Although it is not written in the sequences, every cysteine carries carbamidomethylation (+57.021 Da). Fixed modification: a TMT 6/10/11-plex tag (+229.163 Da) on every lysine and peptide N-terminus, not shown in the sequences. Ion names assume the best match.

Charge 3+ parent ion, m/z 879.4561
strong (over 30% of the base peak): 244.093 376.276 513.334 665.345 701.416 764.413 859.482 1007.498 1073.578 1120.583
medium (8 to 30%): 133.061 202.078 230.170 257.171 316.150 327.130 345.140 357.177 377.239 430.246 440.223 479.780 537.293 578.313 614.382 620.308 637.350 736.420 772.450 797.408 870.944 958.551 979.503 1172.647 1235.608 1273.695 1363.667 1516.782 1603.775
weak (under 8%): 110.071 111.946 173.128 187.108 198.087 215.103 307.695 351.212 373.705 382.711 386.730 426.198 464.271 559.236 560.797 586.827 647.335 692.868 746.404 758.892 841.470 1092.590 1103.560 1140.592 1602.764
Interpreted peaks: 376.276 = y1; 513.334 = y2; 257.171 = y2(2+); 614.382 = y3; 307.695 = y3(2+); 701.416 = y4; 351.212 = y4(2+); 772.450 = y5; 386.730 = y5(2+); 859.482 = y6; 430.246 = y6(2+); 958.551 = y7; 479.780 = y7(2+); 1073.578 = y8; 537.293 = y8(2+); 1172.647 = y9; 586.827 = y9(2+); 1273.695 = y10; 637.350 = y10(2+); 1516.782 = y12; 758.892 = y12(2+); 377.239 = b1; 464.271 = b2; 578.313 = b3; 665.345 = b4; 764.413 = b5; 1007.498 = b7; 1120.583 = b8; 1235.608 = b9; 1363.667 = b10; 841.470 = y6-H2O; 692.868 = y11-NH3(2+); 870.944 = y14-NH3(2+); 647.335 = b4-H2O; 746.404 = b5-H2O; 1103.560 = b8-NH3; 736.420 = a5; 979.503 = a7; 1092.590 = a8; 187.108 = internal SV; 215.103 = internal VD; 244.093 = internal DQ; 316.150 = internal TVD; 327.130 = internal N[+0.9840]QT-H2O; 345.140 = internal N[+0.9840]QT; 357.177 = internal DQI; 110.071 = immonium H; 230.170 = intact tag
Ranked matches:
  FSNSVDQIN[+0.9840]QTVDVSASTHK (confidence 0.95)
Modifications: deamidation on N9
Theoretical neutral mass: 2635.3495 Da
Bonds covered: 18 of 19
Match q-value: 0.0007
Measured neutral mass: 2635.346 Da
Residues the ladder does not order: D6-Q7

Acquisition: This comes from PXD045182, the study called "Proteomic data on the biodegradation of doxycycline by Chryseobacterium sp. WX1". Taxon: Chryseobacterium sp. P567. The sample: strain: WX1; material: cells; time: 24 h; medium: doxycycline degradation medium. Digestion: trypsin. For these measurements the instrument was Orbitrap Exploris 480 and fragmentation was done by HCD.